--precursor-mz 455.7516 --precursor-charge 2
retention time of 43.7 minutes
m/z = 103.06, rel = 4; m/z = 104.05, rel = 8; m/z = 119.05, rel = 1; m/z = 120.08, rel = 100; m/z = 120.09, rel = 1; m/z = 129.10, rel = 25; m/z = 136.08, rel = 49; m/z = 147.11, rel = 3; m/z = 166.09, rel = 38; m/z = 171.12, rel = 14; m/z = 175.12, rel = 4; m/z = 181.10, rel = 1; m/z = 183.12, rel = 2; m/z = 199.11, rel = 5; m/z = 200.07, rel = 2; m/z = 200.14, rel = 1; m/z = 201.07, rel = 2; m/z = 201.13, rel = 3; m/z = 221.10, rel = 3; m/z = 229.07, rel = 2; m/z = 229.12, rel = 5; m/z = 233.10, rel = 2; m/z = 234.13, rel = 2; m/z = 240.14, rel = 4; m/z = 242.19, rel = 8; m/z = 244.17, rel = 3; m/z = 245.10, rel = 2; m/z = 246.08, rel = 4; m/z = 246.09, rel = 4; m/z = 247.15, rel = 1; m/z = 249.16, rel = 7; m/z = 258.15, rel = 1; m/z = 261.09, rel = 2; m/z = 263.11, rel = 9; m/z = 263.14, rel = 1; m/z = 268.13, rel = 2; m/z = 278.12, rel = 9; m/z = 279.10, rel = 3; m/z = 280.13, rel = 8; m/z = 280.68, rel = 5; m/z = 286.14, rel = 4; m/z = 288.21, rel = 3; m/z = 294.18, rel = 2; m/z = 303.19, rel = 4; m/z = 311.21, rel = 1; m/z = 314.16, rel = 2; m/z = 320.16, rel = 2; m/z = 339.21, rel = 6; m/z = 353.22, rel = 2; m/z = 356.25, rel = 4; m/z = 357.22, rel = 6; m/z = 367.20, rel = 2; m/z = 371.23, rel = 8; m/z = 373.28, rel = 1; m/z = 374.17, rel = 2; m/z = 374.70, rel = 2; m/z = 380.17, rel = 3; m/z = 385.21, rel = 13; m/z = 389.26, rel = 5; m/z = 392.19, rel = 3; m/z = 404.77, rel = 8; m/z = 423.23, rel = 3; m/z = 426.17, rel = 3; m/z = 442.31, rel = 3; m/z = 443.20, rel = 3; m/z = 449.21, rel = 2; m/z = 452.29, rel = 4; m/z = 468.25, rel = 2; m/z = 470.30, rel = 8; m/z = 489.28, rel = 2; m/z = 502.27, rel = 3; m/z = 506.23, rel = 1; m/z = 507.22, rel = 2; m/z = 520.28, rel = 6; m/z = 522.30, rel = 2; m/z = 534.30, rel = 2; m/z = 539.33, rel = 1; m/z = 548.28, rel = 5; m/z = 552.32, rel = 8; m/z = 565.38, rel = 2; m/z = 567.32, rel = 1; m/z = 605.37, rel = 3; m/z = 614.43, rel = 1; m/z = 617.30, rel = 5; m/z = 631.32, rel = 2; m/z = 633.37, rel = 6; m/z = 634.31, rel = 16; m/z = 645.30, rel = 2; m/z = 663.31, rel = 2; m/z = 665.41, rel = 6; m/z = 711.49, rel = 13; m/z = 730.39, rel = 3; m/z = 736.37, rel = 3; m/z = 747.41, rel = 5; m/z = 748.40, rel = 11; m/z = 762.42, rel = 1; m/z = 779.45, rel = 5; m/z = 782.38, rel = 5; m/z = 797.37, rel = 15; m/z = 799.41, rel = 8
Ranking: {"MNIYTIR": 0.99}
Mods: none | Chemical formula: C40H67N11O11S | Theoretical neutral mass: 909.4742 Da | Precursor error: +15.8 ppm | Cleavages seen: 6 of 6 | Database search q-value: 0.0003
Interpreted peaks: y1 = 175.12; y2 = 288.21; y3 = 389.26; y4 = 552.32; y5 = 665.41; y6 = 779.45; b2 = 246.09; b6 = 736.37; y6-17 = 762.42; b2-17 = 229.07; M immonium = 104.05; Y immonium = 136.08
Further peaks fit a co-eluting peptide: TPPAAVLLK [z=2] - y1 = 147.11; b2 = 199.11; b4 = 367.20; y3 = 373.28; y6 = 614.43; y7 = 711.49

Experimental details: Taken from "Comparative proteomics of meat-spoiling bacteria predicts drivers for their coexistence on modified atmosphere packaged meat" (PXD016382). Sample conditions: material: bacterial cells; medium: meat simulation medium; time: exponential growth phase. The proteins had been digested by trypsin. Instrument = Q Exactive HF-X; fragmentation = HCD.